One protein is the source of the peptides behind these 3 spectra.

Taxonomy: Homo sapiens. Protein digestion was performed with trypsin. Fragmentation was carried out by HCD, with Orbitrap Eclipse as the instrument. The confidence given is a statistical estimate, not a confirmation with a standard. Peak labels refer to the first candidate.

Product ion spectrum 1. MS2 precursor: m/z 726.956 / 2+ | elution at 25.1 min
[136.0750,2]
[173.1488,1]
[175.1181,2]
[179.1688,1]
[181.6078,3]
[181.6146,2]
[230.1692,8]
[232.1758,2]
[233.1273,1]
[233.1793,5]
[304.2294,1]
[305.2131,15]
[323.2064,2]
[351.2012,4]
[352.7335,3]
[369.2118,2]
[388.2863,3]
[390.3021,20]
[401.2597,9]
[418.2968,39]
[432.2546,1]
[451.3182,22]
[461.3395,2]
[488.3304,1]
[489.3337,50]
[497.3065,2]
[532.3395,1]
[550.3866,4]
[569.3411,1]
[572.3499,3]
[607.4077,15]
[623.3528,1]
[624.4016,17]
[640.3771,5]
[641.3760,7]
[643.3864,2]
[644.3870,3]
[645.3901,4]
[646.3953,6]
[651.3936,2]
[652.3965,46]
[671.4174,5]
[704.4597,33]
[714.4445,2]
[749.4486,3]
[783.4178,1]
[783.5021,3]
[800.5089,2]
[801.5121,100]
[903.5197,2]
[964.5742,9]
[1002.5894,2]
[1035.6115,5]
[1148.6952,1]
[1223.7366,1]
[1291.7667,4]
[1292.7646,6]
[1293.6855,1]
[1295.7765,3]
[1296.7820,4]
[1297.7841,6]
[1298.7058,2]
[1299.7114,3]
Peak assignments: y1 +K(tmtpro) 451.3182, y2 +V 550.3866, y3 +G 607.4077, y4 +P 704.4597, y4++ 352.7335, y5 +P 801.5121, y5++ 401.2597, y6 +Y 964.5742, y7 +A 1035.6115, b1 +(tmtpro)-I 418.2968, b2 +A 489.3337, b3 +Y 652.3965, b4 +P 749.4486, b6 +PG 903.5197, b7 +V 1002.5894, a1 390.3021, a2 461.3395, a3 624.4016, int PPGV 351.2012, Y immonium 136.0750, tag ion 305.2131
ID: (tmtpro)-IAYPPGVK(tmtpro)
ID confidence: 0.99

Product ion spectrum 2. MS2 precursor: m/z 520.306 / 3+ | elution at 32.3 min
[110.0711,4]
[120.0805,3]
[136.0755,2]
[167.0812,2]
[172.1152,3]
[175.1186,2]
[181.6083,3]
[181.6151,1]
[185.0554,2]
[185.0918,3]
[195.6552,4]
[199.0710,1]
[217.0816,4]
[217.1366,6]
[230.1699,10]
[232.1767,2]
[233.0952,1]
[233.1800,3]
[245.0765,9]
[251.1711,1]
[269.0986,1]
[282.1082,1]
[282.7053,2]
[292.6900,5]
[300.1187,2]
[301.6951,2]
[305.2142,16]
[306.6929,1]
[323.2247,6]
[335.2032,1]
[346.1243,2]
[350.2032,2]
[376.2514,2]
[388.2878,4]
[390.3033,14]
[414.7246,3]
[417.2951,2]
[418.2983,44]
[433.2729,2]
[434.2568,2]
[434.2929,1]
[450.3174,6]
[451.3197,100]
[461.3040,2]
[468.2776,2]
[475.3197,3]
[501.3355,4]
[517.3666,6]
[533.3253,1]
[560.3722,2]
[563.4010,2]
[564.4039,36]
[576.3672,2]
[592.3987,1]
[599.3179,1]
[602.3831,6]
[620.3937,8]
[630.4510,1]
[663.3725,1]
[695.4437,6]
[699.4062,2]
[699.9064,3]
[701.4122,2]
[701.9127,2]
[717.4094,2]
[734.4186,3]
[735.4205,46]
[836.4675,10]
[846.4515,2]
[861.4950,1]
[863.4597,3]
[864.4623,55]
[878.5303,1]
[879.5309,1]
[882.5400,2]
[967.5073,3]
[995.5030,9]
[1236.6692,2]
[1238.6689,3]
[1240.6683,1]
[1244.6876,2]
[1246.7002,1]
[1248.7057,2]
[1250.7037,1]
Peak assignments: y1 +K(tmtpro) 451.3197, y2 +I 564.4039, y2++ 282.7053, y3 +M 695.4437, b1 +(tmtpro)-I 418.2983, b3 +TT 620.3937, b4 +D 735.4205, b5 +E 864.4623, b6 +M 995.5030, y1-NH3 434.2929, b2-H2O 501.3355, b3-H2O 602.3831, b4-H2O 717.4094, b5-H2O 846.4515, a1 390.3033, a3 592.3987, a5 836.4675, a6 967.5073, int TD-H2O 199.0710, int TD 217.0816, int DE 245.0765, int TDE 346.1243, tag ion 305.2142
ID: (tmtpro)-ITTDEMIK(tmtpro)
ID confidence: 0.99

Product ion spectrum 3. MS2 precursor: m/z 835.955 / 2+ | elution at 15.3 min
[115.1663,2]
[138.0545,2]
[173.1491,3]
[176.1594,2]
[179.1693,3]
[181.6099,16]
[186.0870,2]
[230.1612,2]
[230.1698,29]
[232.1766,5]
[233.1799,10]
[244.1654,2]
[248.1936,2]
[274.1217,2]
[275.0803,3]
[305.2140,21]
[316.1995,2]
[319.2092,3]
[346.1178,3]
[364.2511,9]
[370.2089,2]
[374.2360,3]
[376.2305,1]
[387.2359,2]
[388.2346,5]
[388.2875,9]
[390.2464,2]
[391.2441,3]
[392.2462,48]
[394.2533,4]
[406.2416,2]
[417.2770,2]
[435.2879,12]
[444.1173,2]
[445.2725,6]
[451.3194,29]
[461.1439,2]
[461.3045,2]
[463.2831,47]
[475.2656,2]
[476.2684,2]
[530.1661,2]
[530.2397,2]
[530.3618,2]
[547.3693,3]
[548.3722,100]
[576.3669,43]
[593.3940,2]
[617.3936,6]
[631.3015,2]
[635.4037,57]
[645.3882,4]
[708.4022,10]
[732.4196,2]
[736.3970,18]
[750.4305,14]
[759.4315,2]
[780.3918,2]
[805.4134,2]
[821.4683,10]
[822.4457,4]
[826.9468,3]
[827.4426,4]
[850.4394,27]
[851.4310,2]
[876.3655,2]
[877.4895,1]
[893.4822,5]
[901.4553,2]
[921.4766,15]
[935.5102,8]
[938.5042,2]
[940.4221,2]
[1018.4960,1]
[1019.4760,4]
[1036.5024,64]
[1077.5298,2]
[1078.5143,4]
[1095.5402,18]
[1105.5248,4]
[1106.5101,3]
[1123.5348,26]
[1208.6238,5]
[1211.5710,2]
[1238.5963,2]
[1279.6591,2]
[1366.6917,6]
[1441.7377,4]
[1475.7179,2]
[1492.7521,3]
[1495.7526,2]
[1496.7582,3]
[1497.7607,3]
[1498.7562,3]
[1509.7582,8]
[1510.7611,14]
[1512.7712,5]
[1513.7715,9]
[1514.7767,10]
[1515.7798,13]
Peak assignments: y1 +K(tmtpro) 451.3194, y2 +P 548.3722, y3 +S 635.4037, y4 +D 750.4305, y5 +A 821.4683, y6 +N 935.5102, y7 +C(cam) 1095.5402, y8 +L 1208.6238, y9 +A 1279.6591, b1 +(tmtpro)-S 392.2462, b2 +A 463.2831, b3 +L 576.3669, b4 +C(cam) 736.3970, b5 +N 850.4394, b6 +A 921.4766, b7 +D 1036.5024, b8 +S 1123.5348, y2-H2O 530.3618, y3-H2O 617.3936, y4-H2O 732.4196, y7-H2O 1077.5298, y7-NH3 1078.5143, b2-H2O 445.2725, b7-H2O 1018.4960, b7-NH3 1019.4760, b8-H2O 1105.5248, b8-NH3 1106.5101, a1 364.2511, a2 435.2879, a4 708.4022, a5 822.4457, a6 893.4822, precursor-H2O++ 826.9468, precursor-NH3++ 827.4426, int NA 186.0870, int LC(cam) 274.1217, int C(cam)N 275.0803, int C(cam)NA 346.1178, int C(cam)NAD 461.1439, tag ion 305.2140
ID: (tmtpro)-SALC(cam)NADSPK(tmtpro)
ID confidence: 0.99

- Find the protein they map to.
  Sister chromatid cohesion protein PDS5 homolog A (PDS5A, Q29RF7).

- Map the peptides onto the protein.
  IAYPPGVK (23-30), ITTDEMIK (36-43), SALCNADSPK (1090-1099).

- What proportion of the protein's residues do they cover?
  2% of the sequence (26 out of 1337 residues).